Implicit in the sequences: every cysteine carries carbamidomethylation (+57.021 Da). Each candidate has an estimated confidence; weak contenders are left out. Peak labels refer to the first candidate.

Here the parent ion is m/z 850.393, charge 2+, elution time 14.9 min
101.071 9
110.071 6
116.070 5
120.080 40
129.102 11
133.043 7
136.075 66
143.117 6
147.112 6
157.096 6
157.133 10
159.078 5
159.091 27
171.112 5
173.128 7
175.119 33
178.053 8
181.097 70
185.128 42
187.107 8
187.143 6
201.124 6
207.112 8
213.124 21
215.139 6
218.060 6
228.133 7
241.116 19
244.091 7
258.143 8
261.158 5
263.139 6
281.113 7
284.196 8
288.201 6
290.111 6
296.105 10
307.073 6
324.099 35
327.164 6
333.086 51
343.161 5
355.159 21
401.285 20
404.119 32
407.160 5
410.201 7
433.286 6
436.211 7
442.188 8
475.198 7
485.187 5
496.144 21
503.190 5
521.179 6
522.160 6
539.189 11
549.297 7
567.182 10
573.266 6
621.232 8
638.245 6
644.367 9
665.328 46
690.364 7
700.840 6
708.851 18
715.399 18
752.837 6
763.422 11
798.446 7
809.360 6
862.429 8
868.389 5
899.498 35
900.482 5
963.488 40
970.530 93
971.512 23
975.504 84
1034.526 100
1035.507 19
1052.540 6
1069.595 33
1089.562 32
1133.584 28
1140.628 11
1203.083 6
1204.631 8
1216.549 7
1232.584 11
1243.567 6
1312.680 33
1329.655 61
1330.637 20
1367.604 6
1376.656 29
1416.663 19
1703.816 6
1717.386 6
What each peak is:
- 101.071: immonium Q
- 133.043: immonium C(cam)
- 136.075: immonium Y
- 175.119: y1
- 244.091: GDA internal
- 288.201: y2
- 296.105: a2
- 324.099: b2
- 333.086: CGD internal
- 343.161: GDAV internal
- 401.285: y3
- 404.119: CGDA internal
- 496.144: b4
- 539.189: a5
- 567.182: b5
- 644.367: y5
- 715.399: y6
- 798.446: y7-CH4SO
- 862.429: y7
- 963.488: y8
- 970.530: y9-CH4SO
- 1034.526: y9
- 1069.595: y10-CH4SO
- 1133.584: y10
- 1140.628: y11-CH4SO
- 1204.631: y11
- 1312.680: y13-CH4SO
Peptide call: YCGDAVATM[Oxidation]AQDILR, probability 99%
Chemical formula: C70H114N20O25S2 | Monoisotopic mass: 1698.7705 Da | Matched intensity: 42% | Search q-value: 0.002 | From protein: Conditioned medium factor receptor 1 (cmfB, Q9U641) | Organism: Dictyostelium discoideum

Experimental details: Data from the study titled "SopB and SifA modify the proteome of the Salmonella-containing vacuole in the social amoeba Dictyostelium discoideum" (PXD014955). Species in the dataset: Dictyostelium discoideum and Salmonella enterica subsp. enterica serovar Typhimurium str. 14028S. Conditions of this sample: fraction: gel slice 7. Cleavage enzyme: trypsin. MS2 spectra: HCD, acquired on Q Exactive.